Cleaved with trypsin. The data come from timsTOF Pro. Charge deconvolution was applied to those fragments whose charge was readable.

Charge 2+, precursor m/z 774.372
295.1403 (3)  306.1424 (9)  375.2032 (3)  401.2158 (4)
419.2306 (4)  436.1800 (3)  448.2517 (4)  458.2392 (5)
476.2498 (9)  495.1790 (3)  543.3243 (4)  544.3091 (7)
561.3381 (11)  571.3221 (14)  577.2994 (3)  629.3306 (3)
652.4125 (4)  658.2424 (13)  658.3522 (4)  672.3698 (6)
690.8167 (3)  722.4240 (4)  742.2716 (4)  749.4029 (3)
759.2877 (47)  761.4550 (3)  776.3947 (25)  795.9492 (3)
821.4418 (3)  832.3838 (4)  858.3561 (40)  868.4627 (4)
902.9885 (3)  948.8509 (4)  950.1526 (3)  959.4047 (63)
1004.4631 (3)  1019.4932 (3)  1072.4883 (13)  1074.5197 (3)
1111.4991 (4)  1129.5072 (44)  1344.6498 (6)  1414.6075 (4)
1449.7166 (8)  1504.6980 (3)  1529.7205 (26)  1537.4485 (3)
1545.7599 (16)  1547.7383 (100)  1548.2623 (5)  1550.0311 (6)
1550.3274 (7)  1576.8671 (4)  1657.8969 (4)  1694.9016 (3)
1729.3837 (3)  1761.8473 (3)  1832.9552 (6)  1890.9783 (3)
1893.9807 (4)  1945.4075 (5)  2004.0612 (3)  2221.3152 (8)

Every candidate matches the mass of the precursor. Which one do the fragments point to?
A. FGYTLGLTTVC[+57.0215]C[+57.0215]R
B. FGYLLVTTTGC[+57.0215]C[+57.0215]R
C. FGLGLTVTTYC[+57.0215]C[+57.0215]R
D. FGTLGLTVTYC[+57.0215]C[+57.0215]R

D, namely FGTLGLTVTYC[+57.0215]C[+57.0215]R.

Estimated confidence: 0.99
Fragment assignments: y3 (495.1790) | y4 (658.2424) | y5 (759.2877) | y6 (858.3561) | y7 (959.4047) | y8 (1072.4883) | y9 (1129.5072) | b3 (306.1424) | b4 (419.2306) | b5 (476.2498) | y9-H2O (1111.4991) | b4-H2O (401.2158) | b5-H2O (458.2392) | b6-H2O (571.3221) | b7-H2O (672.3698) | a5 (448.2517) | prec (1547.7383)